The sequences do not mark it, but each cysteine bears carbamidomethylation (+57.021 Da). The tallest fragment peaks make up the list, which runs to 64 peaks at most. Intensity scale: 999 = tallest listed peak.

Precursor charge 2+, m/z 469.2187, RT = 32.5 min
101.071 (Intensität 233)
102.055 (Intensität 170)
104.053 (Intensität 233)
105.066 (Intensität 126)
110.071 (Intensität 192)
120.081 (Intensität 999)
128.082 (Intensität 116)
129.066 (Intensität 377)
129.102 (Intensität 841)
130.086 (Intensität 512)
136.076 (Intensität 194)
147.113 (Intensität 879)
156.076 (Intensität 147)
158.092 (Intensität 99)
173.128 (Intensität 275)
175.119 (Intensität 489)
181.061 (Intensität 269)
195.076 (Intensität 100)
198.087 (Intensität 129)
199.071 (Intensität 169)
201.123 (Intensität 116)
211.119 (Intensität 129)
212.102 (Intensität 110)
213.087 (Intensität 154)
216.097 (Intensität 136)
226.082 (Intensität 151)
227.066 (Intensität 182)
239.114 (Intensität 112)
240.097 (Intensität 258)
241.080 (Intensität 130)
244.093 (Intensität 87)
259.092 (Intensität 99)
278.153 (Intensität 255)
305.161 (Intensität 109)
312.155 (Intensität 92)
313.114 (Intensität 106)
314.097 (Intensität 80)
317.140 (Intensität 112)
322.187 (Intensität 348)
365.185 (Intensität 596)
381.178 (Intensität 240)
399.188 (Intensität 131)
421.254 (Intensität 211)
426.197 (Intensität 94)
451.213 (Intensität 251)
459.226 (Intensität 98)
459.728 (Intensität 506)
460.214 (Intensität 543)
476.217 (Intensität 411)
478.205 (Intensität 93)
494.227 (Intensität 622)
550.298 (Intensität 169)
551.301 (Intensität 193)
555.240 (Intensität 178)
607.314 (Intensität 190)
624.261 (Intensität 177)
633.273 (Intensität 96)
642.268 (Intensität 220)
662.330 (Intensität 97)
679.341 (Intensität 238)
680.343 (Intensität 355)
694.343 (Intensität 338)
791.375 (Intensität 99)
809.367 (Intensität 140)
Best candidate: QDSLESMK - 99%
Backbone bonds with an ion: 7 of 7 | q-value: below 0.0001 | From protein: Desmoplakin (DSP, P15924) | Species: Homo sapiens | Neutral mass: 936.423 Da | Stretches of unproven order: none
Assignments:
101.071 (Intensität 233) a1
102.055 (Intensität 170) immonium E
104.053 (Intensität 233) immonium M
105.066 (Intensität 126) none
110.071 (Intensität 192) none
120.081 (Intensität 999) none
128.082 (Intensität 116) none
129.066 (Intensität 377) none
129.102 (Intensität 841) y1-H2O
130.086 (Intensität 512) y1-NH3
136.076 (Intensität 194) none
147.113 (Intensität 879) y1
156.076 (Intensität 147) none
158.092 (Intensität 99) none
173.128 (Intensität 275) internal-SL-CO
175.119 (Intensität 489) none
181.061 (Intensität 269) none
195.076 (Intensität 100) none
198.087 (Intensität 129) none
199.071 (Intensität 169) none
201.123 (Intensität 116) internal-SL
211.119 (Intensität 129) none
212.102 (Intensität 110) none
213.087 (Intensität 154) none
216.097 (Intensität 136) a2
226.082 (Intensität 151) b2-H2O
227.066 (Intensität 182) b2-NH3
239.114 (Intensität 112) none
240.097 (Intensität 258) none
241.080 (Intensität 130) none
244.093 (Intensität 87) b2
259.092 (Intensität 99) none
278.153 (Intensität 255) y2
305.161 (Intensität 109) none
312.155 (Intensität 92) none
313.114 (Intensität 106) b3-H2O
314.097 (Intensität 80) b3-NH3
317.140 (Intensität 112) none
322.187 (Intensität 348) none
365.185 (Intensität 596) y3
381.178 (Intensität 240) none
399.188 (Intensität 131) none
421.254 (Intensität 211) none
426.197 (Intensität 94) b4-H2O
451.213 (Intensität 251) none
459.226 (Intensität 98) none
459.728 (Intensität 506) none
460.214 (Intensität 543) precursor-H2O(2+)
476.217 (Intensität 411) y4-H2O
478.205 (Intensität 93) none
494.227 (Intensität 622) y4
550.298 (Intensität 169) none
551.301 (Intensität 193) none
555.240 (Intensität 178) b5-H2O
607.314 (Intensität 190) y5
624.261 (Intensität 177) none
633.273 (Intensität 96) none
642.268 (Intensität 220) b6-H2O
662.330 (Intensität 97) none
679.341 (Intensität 238) none
680.343 (Intensität 355) none
694.343 (Intensität 338) y6
791.375 (Intensität 99) none
809.367 (Intensität 140) y7

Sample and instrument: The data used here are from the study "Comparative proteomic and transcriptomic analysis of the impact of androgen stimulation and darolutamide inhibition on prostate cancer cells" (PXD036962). Taxonomy: Homo sapiens. Sample conditions: strain: VCaP; material: prostate cancer cell line. Protease used: trypsin. Fragment spectra were generated by HCD and measured on Q Exactive Plus.